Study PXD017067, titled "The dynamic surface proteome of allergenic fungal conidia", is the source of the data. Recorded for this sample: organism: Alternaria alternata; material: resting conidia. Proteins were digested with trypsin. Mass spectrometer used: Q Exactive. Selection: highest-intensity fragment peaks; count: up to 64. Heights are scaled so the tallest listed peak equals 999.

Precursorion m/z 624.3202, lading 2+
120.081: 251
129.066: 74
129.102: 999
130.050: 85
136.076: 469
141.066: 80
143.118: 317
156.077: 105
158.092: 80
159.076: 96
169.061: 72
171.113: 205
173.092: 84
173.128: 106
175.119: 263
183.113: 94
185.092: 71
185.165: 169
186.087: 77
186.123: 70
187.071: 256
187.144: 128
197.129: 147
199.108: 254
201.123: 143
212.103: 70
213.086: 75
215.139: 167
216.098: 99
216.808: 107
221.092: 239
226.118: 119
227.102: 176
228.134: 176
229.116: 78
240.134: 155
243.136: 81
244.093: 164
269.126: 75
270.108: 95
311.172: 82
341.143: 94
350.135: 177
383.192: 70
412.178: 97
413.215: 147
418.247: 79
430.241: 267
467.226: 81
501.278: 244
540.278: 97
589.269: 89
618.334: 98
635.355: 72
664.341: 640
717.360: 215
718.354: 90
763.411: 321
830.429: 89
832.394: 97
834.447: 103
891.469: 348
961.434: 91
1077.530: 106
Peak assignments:
175.119  y(1) +R
430.241  y(4) +PTG
501.278  y(5) +A
664.341  y(6) +Y
763.411  y(7) +V
834.447  y(8) +A
891.469  y(9) +G
1077.530  y(11) +GE
171.113  b(2) +GL
228.134  b(3) +G
158.092  y(1)-NH3
413.215  y(4)-NH3
467.226  b(6)-H2O
143.118  a(2)
244.093  int. GEG
136.076  immonium Y
Best hit: GLGEGAVYAPTGR
Confidence: near certain
Other possibilities: none in contention
Monoisotopic mass: 1246.6306 Da; Precursor error: -3.8 ppm; Bond coverage: 9 of 12; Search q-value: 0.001; Order not fixed by the main ion series: G1-L2, P10-G12